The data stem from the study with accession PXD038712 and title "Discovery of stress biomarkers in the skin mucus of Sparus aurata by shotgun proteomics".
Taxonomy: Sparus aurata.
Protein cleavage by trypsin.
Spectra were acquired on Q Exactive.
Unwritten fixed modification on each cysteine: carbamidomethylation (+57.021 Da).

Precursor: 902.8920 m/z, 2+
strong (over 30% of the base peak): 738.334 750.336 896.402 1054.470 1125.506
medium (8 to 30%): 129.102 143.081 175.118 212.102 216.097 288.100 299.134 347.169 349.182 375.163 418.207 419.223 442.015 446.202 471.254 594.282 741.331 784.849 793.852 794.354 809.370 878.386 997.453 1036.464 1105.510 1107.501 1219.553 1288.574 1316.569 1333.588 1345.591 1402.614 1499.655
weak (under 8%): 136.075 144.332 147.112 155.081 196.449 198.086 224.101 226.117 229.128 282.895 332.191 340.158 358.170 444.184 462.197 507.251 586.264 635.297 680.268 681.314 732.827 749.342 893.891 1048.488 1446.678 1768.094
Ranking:
  MSSPGGYAGTSAGSSSASSR - 99%
Modifications: none
Precursor error: +0.1 ppm
Explained intensity: 72%
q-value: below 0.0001
Identified fragments: 175.118 is y1 +R, 349.182 is y3 +SS, 507.251 is y5 +SA, 594.282 is y6 +S, 681.314 is y7 +S, 738.334 is y8 +G, 809.370 is y9 +A, 896.402 is y10 +S, 997.453 is y11 +T, 1054.470 is y12 +G, 1125.506 is y13 +A, 1288.574 is y14 +Y, 1345.591 is y15 +G, 1402.614 is y16 +G, 1499.655 is y17 +P, 750.336 is y17(2+), 793.852 is y18(2+) +S, 680.268 is b7, 878.386 is y10-H2O, 1036.464 is y12-H2O, 1107.501 is y13-H2O, 741.331 is y17-H2O(2+), 784.849 is y18-H2O(2+), 288.100 is b3-H2O, 155.081 is internal-PG, 198.086 is internal-SAG-H2O, 212.102 is internal-PGG, 216.097 is internal-SAG, 299.134 is internal-SPGG, 375.163 is internal-PGGY, 446.202 is internal-PGGYA, 136.075 is Imm-Y, 794.354 is y18(2+) 13C